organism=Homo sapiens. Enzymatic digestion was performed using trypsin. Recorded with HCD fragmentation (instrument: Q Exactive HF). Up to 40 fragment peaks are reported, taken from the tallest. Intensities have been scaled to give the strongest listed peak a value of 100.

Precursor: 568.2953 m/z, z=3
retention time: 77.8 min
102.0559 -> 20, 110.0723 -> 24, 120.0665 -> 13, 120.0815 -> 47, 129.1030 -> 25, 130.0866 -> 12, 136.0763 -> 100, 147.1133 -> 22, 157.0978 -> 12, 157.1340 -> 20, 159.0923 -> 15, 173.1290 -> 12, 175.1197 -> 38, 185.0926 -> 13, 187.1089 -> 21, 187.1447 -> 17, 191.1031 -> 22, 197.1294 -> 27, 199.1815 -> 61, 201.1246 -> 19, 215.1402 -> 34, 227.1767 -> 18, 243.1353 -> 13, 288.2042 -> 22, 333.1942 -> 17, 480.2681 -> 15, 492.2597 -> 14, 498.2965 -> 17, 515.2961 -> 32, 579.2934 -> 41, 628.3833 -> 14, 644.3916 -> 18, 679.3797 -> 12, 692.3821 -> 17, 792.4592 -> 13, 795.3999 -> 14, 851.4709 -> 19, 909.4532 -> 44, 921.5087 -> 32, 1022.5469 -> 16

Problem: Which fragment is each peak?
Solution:
* 175.1197 = y(1) +R
* 288.2042 = y(2) +L
* 492.2597 = y(4) +GM[Oxidation]
* 579.2934 = y(5) +S
* 692.3821 = y(6) +L
* 243.1353 = b(2) +LE
* 515.2961 = y(5)-CH4SO
* 628.3833 = y(6)-CH4SO
* 909.4532 = y(8)-NH3
* 215.1402 = a(2)
* 102.0559 = imm. E
* 136.0763 = imm. Y

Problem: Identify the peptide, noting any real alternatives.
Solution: LEAQAYTAYLSGM[Oxidation]LR - 0.90

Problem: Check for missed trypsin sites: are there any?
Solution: Missed sites: 0.

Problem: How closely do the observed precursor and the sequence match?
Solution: Theoretical m/z = 568.2871, thus error = +14.3 ppm.

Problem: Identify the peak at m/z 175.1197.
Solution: m/z 175.1197 represents y(1), namely the last residue (R), charge 1+.

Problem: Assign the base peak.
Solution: Peak at m/z 136.0763, assigned imm. Y: the immonium ion of tyrosine.